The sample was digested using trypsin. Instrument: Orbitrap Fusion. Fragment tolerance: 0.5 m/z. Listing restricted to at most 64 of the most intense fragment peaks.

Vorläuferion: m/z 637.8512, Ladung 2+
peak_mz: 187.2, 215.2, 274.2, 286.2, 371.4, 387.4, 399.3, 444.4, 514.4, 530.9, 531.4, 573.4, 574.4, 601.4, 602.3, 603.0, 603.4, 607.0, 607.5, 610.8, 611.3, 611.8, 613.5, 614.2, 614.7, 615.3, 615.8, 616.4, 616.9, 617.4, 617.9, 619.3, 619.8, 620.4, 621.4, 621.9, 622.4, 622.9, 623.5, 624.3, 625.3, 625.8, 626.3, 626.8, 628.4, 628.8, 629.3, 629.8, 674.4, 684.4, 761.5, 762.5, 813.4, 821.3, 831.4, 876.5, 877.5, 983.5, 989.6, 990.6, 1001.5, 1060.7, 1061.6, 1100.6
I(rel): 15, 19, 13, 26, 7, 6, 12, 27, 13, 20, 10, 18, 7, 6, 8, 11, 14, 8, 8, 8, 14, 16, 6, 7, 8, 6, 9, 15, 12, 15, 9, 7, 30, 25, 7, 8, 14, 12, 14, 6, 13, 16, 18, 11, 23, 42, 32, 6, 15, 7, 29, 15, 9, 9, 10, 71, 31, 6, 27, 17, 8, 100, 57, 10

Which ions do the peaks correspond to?
mz,ion
274.2,y2 +VR
387.4,y3 +L
444.4,y4 +G
573.4,y5 +E
674.4,y6 +T
761.5,y7 +S
876.5,y8 +D
989.6,y9 +L
1060.7,y10 +A
530.9,y10²⁺
215.2,b2 +TI
286.2,b3 +A
399.3,b4 +L
514.4,b5 +D
601.4,b6 +S
831.4,b8 +TE
1001.5,b10 +GL
1100.6,b11 +V
684.4,b7-H2O
813.4,b8-H2O
983.5,b10-H2O
187.2,a2
371.4,a4
628.8,parent-H2O²⁺
574.4,y5 isotope
762.5,y7 isotope
877.5,y8 isotope
990.6,y9 isotope
1061.6,y10 isotope

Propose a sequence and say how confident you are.
1. TIALDSTEGLVR | almost certain, 99%

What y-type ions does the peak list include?
y2, y3, y4, y5, y6, y7, y8, y9 and y10.

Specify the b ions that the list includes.
b2, b3, b4, b5, b6, b8, b10 and b11.

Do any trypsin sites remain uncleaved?
Count: 0.

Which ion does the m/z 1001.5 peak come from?
The peak at m/z 1001.5 belongs to b10, i.e. the first 10 residues (TIALDSTEGL), charge 1+.